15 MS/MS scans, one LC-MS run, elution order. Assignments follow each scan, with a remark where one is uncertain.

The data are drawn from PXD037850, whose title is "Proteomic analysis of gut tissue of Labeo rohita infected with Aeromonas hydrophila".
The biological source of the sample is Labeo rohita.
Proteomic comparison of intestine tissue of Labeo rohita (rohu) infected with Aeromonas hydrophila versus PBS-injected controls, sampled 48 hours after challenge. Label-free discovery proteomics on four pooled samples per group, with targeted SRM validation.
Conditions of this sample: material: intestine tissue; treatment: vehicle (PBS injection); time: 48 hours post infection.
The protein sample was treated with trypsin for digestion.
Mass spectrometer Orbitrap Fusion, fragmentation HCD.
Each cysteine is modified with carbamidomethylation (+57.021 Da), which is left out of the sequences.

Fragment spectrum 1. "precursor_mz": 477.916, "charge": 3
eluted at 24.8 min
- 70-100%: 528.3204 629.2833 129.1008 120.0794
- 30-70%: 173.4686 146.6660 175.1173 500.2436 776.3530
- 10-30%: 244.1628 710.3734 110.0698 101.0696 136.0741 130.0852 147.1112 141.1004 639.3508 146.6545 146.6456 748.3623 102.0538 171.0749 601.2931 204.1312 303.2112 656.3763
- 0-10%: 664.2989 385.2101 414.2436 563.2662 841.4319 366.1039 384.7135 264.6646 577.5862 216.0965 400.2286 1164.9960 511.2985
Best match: REVDEFQPQKR
Confidence: 0.99
Mods: none | Monoisotopic mass: 1430.7266 Da | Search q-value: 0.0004
Ions assigned:
y1 +R	175.1173
y2 +K	303.2112
y4 +PQ	528.3204
y4^2	264.6646
y5 +Q	656.3763
b4	500.2436
b5 +E	629.2833
b6 +F	776.3530
y3-NH3	414.2436
y4-NH3	511.2985
y5-NH3	639.3508
a5	601.2931
Imm-Q	101.0696
Imm-E	102.0538
Imm-F	120.0794

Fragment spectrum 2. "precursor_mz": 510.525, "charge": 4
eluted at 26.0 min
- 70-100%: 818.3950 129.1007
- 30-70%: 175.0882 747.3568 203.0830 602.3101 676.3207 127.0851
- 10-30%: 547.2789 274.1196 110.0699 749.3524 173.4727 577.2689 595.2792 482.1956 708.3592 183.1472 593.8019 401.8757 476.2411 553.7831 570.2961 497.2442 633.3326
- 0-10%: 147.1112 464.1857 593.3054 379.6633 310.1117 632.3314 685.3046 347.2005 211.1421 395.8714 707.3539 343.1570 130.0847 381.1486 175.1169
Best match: GDHATILKPLANTHANTHK
Confidence: 0.99
Mods: none | Monoisotopic mass: 2038.0708 Da | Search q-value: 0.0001
Ions assigned:
y1 +K	147.1112
y5	570.2961
y6 +H	707.3539
y9^2 +ANT	497.2442
y10^2 +L	553.7831
y11^2 +P	602.3101
y11^3	401.8757
b3 +GDH	310.1117
b4 +A	381.1486
b5 +T	482.1956
b6 +I	595.2792
b7 +L	708.3592
y1-H2O	129.1007
y1-NH3	130.0847
y11-H2O^2	593.3054
y11-NH3^2	593.8019
b5-H2O	464.1857
b6-H2O	577.2689
Imm-H	110.0699
Looks chimeric with: AMAAEAEATR, charge 2, m/z 510.74; its peaks: y1 175.1169, b2 203.0830, b3 274.1196, y3 347.2005, y4 476.2411, y5 547.2789, y6 676.3207, y7 747.3568, y8 818.3950

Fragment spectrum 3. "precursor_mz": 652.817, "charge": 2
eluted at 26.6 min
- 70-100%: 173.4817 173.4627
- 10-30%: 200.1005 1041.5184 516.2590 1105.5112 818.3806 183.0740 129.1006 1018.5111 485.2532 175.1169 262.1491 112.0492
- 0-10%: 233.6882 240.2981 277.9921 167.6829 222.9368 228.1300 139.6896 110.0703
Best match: AQSSLSSQPM[+15.9949]PR
Confidence: 0.90
Mods: oxidation on M10 | Monoisotopic mass: 1303.6190 Da | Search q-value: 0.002
Ions assigned:
y1 +R	175.1169
y4 +PM[+15.9949]P	516.2590
y7 +SSQ	818.3806
y9 +SL	1018.5111
y10 +S	1105.5112
b2 +AQ	200.1005
y10-CH4SO	1041.5184
b2-NH3	183.0740

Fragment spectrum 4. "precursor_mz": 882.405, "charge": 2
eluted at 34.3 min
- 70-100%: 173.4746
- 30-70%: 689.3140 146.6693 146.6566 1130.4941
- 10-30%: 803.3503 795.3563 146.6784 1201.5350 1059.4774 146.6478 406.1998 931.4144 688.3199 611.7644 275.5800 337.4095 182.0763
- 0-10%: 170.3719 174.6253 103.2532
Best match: SSIM[+15.9949]QAAQQNPADSSGR
Confidence: 0.90
Mods: oxidation on M4 | Monoisotopic mass: 1762.7904 Da | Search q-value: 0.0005
Ions assigned:
y4	406.1998
y7 +PAD	689.3140
y8 +N	803.3503
y9 +Q	931.4144
y10 +Q	1059.4774
y11 +A	1130.4941
y12 +A	1201.5350
y15^2 +IM[+15.9949]Q	795.3563

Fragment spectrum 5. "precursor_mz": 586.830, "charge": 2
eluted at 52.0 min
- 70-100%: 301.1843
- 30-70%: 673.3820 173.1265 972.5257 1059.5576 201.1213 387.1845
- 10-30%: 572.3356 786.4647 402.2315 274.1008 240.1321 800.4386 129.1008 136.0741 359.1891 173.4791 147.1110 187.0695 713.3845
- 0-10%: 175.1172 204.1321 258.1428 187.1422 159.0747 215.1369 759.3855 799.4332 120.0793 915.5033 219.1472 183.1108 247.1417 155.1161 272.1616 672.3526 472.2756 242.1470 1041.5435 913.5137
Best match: LSGEITGLTPGK
Confidence: 0.99
Mods: none | Monoisotopic mass: 1171.6449 Da | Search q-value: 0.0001
Ions assigned:
y1 +K	147.1110
y2 +G	204.1321
y3 +P	301.1843
y4 +T	402.2315
y6 +GL	572.3356
y7 +T	673.3820
y8 +I	786.4647
y9 +E	915.5033
y10 +G	972.5257
y11 +S	1059.5576
b2 +LS	201.1213
b3 +G	258.1428
b4 +E	387.1845
y1-H2O	129.1008
y11-H2O	1041.5435
b2-H2O	183.1108
b3-H2O	240.1321
a2	173.1265
a4	359.1891
internal-TG	159.0747
internal-GE	187.0695
internal-IT-CO	187.1422
internal-IT	215.1369
internal-SGE	274.1008

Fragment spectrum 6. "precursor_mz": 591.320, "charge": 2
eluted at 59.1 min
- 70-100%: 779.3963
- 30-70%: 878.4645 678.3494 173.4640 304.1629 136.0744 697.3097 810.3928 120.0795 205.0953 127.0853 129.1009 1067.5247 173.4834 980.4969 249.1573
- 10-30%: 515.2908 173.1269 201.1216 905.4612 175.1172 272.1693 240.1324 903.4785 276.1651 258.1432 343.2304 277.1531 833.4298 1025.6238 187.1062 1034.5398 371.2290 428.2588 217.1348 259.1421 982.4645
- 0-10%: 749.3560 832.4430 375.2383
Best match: FGVVTYSGVPR
Confidence: 0.99
Mods: none | Monoisotopic mass: 1180.6241 Da | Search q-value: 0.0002
Ions assigned:
y1 +R	175.1172
y2 +P	272.1693
y4 +GV	428.2588
y5 +S	515.2908
y6 +Y	678.3494
y7 +T	779.3963
y8 +V	878.4645
b2 +FG	205.0953
b3 +V	304.1629
a3	276.1651
Imm-F	120.0795
Imm-Y	136.0744
Looks chimeric with: ISGLIYEETR, charge 2, m/z 590.81; its peaks: b2 201.1216, b3 258.1432, y5 697.3097, y6 810.3928, y8 980.4969, y9 1067.5247

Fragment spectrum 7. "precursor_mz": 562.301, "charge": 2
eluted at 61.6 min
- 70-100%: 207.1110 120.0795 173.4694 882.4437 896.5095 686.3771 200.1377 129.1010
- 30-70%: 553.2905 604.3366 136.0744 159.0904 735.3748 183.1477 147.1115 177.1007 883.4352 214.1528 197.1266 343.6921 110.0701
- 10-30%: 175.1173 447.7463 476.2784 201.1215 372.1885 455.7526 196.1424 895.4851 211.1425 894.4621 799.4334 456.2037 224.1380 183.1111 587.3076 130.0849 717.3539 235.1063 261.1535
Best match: QLFMQTLSR
Confidence: 0.99
Mods: none | Monoisotopic mass: 1122.5856 Da | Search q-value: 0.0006
Ions assigned:
y1 +R	175.1173
y4 +TLS	476.2784
y5 +Q	604.3366
y6 +M	735.3748
y7 +F	882.4437
y5-NH3	587.3076
b2-H2O	224.1380
b3-NH3	372.1885
a2	214.1528
precursor-H2O^2	553.2905
Imm-F	120.0795

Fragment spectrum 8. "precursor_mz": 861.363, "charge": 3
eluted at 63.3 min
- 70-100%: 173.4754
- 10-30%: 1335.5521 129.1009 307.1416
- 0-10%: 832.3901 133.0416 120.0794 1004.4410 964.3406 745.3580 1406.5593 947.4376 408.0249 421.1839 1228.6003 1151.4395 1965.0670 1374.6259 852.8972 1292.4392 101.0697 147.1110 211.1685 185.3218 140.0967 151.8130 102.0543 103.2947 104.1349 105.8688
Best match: ESMVCAGGDGIVAGCNGDSGGPLNCK
Confidence: 0.90
Mods: only the fixed ones | Monoisotopic mass: 2581.0665 Da | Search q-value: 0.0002
Ions assigned:
y1 +K	147.1110
y2 +C	307.1416
y3 +N	421.1839
y7	745.3580
y8 +S	832.3901
y10 +GD	1004.4410
y13 +GCN	1335.5521
y14 +A	1406.5593
b10	964.3406
y1-H2O	129.1009
a1	102.0543
Imm-C(cam)	133.0416

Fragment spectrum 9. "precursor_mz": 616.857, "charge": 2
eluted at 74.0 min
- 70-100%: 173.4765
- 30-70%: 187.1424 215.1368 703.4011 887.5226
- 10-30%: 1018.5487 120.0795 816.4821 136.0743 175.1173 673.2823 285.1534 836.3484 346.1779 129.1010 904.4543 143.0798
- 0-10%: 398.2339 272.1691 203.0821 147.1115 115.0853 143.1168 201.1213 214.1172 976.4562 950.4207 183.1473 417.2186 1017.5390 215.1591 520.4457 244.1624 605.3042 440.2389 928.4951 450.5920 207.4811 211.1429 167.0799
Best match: TLMALGSIAVTR
Confidence: 0.90
Mods: none | Monoisotopic mass: 1231.6958 Da | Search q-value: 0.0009
Ions assigned:
y1 +R	175.1173
y7	703.4011
y8 +L	816.4821
y9 +A	887.5226
y10 +M	1018.5487
b2 +TL	215.1368
b3 +M	346.1779
b4 +A	417.2186
a2	187.1424

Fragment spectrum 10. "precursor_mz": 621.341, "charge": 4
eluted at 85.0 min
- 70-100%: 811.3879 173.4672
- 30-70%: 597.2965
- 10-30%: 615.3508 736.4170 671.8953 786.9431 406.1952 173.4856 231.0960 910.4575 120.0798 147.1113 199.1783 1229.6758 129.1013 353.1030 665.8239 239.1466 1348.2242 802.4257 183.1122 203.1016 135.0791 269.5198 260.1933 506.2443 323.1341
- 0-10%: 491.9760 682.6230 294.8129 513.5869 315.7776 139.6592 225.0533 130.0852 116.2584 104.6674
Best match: VRPEDVDVTELSNEGLKDLLLK
Confidence: 0.90
Mods: none | Monoisotopic mass: 2481.3326 Da | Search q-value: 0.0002
Ions assigned:
y1 +K	147.1113
y2 +L	260.1933
y11^2	615.3508
y12^2 +L	671.8953
y13^2 +E	736.4170
y14^2 +T	786.9431
b5	597.2965
b7 +VD	811.3879
b7^2	406.1952
b8 +V	910.4575
y1-H2O	129.1013
y1-NH3	130.0852
b2-NH3	239.1466
b2-NH3^2	120.0798
internal-TE-CO	203.1016
internal-TE	231.0960

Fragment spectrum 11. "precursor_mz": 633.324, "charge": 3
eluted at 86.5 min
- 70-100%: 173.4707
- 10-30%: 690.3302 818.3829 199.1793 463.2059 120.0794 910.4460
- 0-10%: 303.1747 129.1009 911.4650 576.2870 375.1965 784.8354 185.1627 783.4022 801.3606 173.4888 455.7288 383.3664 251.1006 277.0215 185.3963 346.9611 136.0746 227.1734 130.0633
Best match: NPSVLEAAAGAVQNLCAGR
Confidence: 0.90
Mods: only the fixed ones | Monoisotopic mass: 1896.9476 Da | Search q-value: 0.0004
Ions assigned:
y3 +AGR	303.1747
y4 +C	463.2059
y5 +L	576.2870
y6 +N	690.3302
y7 +Q	818.3829
b10	910.4460
y7-NH3	801.3606

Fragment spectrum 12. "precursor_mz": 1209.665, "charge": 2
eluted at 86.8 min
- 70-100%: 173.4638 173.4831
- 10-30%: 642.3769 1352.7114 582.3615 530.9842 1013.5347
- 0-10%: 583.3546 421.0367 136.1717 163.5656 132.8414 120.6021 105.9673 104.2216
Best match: VALINAVQQEPEILEEPVVAEK
Confidence: 0.60
Ions assigned:
y6	642.3769
y9 +LEE	1013.5347
y12 +PEI	1352.7114
b6	582.3615

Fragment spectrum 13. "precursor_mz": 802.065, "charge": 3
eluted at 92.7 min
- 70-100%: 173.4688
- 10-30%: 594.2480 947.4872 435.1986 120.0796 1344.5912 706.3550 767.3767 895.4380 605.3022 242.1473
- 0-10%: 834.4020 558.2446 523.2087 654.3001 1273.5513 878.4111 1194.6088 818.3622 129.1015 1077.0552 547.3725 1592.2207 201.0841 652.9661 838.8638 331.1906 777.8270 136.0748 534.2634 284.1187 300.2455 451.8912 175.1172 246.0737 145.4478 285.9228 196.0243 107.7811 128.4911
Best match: ISGNLDAPEGGFDAILQTAVCQK
Confidence: 0.90
Mods: only the fixed ones | Monoisotopic mass: 2403.1740 Da | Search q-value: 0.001
Ions assigned:
y3 +CQK	435.1986
y4 +V	534.2634
y5 +A	605.3022
y6 +T	706.3550
y7 +Q	834.4020
y8 +L	947.4872
b13	1273.5513
b14 +A	1344.5912
y1-H2O	129.1015
b7-NH3	654.3001
internal-DAP	284.1187
Imm-F	120.0796

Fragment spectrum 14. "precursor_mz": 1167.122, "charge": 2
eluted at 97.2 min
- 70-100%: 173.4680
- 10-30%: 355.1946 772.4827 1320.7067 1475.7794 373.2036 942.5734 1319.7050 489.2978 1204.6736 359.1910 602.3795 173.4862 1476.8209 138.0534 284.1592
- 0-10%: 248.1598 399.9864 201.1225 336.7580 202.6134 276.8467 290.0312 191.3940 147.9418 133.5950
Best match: SLTAVSNNAGVDDFGLGLLLQTK
Confidence: 0.90
Mods: none | Monoisotopic mass: 2332.2274 Da | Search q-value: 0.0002
Ions assigned:
y2 +TK	248.1598
y4 +LQ	489.2978
y5 +L	602.3795
y7 +GL	772.4827
y11	1204.6736
y12 +D	1319.7050
y14 +GV	1475.7794
b2 +SL	201.1225
b4 +TA	373.2036
y3-NH3	359.1910
b3-H2O	284.1592
b4-H2O	355.1946
y12 iso1	1320.7067

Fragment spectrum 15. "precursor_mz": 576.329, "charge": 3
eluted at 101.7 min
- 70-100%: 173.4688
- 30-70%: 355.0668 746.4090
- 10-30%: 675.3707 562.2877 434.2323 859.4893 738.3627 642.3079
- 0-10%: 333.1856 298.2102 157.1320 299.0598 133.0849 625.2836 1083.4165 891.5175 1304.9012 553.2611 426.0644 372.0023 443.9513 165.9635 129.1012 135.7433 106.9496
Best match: EDNVLAIILALQTASR
Confidence: 0.90
Mods: none | Monoisotopic mass: 1725.9625 Da | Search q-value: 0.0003
Ions assigned:
y3 +ASR	333.1856
y4 +T	434.2323
y5 +Q	562.2877
y6 +L	675.3707
y7 +A	746.4090
y8 +L	859.4893
b6	642.3079
b5-H2O	553.2611
b6-NH3	625.2836
b7-NH3	738.3627
internal-LAI	298.2102